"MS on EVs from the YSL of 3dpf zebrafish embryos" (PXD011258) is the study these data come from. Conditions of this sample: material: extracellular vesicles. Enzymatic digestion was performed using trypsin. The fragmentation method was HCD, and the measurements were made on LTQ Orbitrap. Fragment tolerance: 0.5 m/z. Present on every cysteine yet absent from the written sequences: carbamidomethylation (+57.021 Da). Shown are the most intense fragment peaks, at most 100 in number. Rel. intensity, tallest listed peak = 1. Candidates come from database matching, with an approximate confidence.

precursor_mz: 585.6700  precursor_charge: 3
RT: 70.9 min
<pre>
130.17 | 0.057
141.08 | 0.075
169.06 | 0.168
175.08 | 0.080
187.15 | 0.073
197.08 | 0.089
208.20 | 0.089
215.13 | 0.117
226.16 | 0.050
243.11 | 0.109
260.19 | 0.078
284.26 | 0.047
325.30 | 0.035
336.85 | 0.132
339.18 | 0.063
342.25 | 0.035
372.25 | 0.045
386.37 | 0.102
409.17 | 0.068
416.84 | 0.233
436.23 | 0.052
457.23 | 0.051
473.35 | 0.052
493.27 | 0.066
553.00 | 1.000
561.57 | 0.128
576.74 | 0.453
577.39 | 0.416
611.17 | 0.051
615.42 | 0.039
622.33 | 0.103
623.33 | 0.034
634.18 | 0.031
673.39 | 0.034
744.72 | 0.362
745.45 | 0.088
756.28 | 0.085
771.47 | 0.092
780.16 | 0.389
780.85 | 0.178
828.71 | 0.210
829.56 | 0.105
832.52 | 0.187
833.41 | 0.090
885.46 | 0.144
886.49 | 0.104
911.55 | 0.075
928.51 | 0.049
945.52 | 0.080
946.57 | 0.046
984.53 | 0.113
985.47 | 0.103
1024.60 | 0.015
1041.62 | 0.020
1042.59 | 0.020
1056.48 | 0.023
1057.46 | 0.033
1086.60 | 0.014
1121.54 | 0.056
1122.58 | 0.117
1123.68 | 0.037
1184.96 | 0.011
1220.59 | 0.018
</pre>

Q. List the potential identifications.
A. VPAGPLVHVEGQPVSIR
Confidence: near certain

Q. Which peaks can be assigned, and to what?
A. a2 169.06, y1 175.08, b2 197.08, b4 325.30, b8(2+) 386.37, y4-17 457.23, y16(3+) 553.00, y10(2+) 561.57, y11(2+) 611.17, y14(2+) 744.72, y7 756.28, b8 771.47, y15(2+) 780.16, y16(2+) 828.71, y8 885.46, y8 M+1 886.49, y9 984.53, b11 1056.48, y10 1121.54, y11 1220.59

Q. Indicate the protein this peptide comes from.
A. Prostaglandin F2 receptor negative regulator (ptgfrna, A0ACD6B654), residues 25 to 41.